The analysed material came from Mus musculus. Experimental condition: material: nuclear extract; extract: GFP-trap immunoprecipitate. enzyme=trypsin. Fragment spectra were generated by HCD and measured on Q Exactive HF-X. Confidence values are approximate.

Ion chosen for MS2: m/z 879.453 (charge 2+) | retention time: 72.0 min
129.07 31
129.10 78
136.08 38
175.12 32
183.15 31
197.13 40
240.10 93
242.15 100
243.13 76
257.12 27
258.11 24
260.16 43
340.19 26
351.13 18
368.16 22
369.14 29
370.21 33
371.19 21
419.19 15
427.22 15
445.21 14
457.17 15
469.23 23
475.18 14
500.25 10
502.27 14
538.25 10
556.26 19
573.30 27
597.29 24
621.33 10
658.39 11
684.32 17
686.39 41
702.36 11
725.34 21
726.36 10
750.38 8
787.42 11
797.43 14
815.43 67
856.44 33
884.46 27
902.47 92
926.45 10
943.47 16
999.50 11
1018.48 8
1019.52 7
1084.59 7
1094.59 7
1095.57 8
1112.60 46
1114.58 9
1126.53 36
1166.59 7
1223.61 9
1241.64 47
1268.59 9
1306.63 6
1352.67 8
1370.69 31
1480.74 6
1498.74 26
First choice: KLMEALESPLEEQQI
Confidence in the match: almost certain, 99%
Close rivals: nothing close
PTMs: none; Chemical formula: C76H128N18O27S; Calculated monoisotopic mass: 1756.8917 Da; Share of listed intensity explained: 66%; Cleavages seen: 10 of 14; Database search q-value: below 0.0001; Precursor neutral mass: 1756.891 Da
Fragment annotation: 240.10 [int EQ-H2O], 242.15 [y2-H2O+], 243.13 [y2-NH3+], 257.12 [int QQ], 258.11 [int EQ], 260.16 [y2+], 340.19 [int PLE], 370.21 [y3-H2O+], 371.19 [y3-NH3+], 427.22 [int LESP], 445.21 [int LMEA], 469.23 [int PLEE], 502.27 [b4+], 573.30 [b5+], 597.29 [int PLEEQ], 621.33 [b11++], 686.39 [b6+], 725.34 [int PLEEQQ], 797.43 [b7-H2O+], 815.43 [b7+], 856.44 [y7+], 884.46 [b8-H2O+], 902.47 [b8+], 926.45 [y8-NH3+], 943.47 [y8+], 999.50 [b9+], 1094.59 [b10-H2O+], 1095.57 [b10-NH3+], 1112.60 [b10+], 1241.64 [b11+], 1352.67 [b12-H2O+], 1370.69 [b12+], 1480.74 [b13-H2O+], 1498.74 [b13+]